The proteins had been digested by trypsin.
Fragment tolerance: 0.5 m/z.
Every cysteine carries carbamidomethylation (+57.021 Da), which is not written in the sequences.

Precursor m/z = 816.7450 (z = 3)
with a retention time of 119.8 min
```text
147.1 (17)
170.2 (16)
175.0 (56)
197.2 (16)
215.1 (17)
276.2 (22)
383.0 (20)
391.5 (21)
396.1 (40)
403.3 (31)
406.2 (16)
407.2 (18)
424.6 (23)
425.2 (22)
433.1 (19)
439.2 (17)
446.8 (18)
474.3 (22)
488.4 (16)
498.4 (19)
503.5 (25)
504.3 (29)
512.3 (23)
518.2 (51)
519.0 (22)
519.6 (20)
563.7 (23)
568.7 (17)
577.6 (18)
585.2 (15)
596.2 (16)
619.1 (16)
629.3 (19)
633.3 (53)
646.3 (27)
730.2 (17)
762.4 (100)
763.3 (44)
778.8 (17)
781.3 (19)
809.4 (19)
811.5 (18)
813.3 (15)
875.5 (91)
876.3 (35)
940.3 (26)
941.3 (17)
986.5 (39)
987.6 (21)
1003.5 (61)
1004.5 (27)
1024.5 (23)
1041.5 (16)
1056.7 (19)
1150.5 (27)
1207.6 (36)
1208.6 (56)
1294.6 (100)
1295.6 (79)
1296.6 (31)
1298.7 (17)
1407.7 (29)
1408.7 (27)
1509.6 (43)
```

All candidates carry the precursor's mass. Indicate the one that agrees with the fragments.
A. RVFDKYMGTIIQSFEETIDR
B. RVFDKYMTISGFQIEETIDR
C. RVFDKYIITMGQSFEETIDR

The answer is B. A count of matched b and y ions gives 11 for A, 18 for B and 10 for C.

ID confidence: 0.99
Fragment matches: y6 (762.4), y11 (1294.6), y7 (875.5), y11 isotope (1295.6), y8 (1003.5), y1 (175.0), y5 (633.3), b4 (518.2), y6 isotope (763.3), y10 (1207.6), y7 isotope (876.3), y3 or b3 (403.3), y12 (1407.7), y4 (504.3), y9 (1150.5), b5 (646.3), y12 isotope (1408.7), y8 isotope (1004.5), b7 (940.3), b8-NH3 (1024.5), b4 isotope (519.0), b5-NH3 (629.3), b6 (809.4), b7 isotope (941.3), b11 (1298.7), b8 (1041.5)